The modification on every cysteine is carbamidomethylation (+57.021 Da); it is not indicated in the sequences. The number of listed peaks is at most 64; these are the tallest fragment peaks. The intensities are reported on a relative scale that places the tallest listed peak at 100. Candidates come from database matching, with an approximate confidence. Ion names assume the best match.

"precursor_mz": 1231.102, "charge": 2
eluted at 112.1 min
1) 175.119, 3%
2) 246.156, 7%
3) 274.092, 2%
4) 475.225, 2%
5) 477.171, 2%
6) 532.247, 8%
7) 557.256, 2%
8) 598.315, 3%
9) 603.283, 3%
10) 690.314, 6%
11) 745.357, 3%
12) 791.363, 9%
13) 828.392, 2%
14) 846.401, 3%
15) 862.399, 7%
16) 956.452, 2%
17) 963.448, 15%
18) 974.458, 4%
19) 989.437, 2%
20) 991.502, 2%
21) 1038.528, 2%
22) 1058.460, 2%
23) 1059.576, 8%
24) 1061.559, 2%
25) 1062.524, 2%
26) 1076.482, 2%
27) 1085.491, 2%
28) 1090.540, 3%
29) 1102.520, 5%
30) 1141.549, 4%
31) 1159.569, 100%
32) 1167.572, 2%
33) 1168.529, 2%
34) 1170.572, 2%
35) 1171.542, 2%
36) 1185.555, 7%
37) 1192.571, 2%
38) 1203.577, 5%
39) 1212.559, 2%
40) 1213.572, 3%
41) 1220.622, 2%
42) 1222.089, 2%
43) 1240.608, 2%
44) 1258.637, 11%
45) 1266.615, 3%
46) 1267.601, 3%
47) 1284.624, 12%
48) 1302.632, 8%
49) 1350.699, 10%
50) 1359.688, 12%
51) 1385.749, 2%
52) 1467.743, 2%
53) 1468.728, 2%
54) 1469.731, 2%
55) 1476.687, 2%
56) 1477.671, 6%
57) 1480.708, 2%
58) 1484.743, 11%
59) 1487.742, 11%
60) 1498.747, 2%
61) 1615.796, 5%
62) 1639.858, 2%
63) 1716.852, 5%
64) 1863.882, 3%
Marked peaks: y1 = 175.12; y2 = 246.16; y5 = 475.23; y6 = 532.25; y7 = 603.28; y8 = 690.31; y9 = 791.36; y10 = 862.40; y11 = 963.45; y12 = 1062.52; y13 = 1159.57; y14 = 1258.64; y15 = 1359.69; y16 = 1487.74; y17 = 1615.80; y18 = 1716.85; y19 = 1863.88; b5 = 598.32; b6 = 745.36; b7 = 846.40; b8 = 974.46; b9 = 1102.52; b11 = 1302.63; b13 = 1498.75; y13-H2O = 1141.55; y16-H2O = 1469.73; b7-H2O = 828.39; b8-H2O = 956.45; b9-NH3 = 1085.49; b10-H2O = 1185.56; b11-H2O = 1284.62; prec-H2O 2+ = 1222.09
Rank 1: ILDQQM(ox)TQQTVPVTATSAGGGDAR, confident
Mods: oxidation on M6 | Molecular formula: C100H169N31O39S | Explained intensity: 74% | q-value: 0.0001

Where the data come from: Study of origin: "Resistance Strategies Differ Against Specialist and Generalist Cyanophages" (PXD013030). Recorded for this sample: organism: Synechococcus; treatment: cyanophage infection. Proteolysis: trypsin. The mass spectrometer used was Q Exactive, with HCD as the fragmentation method.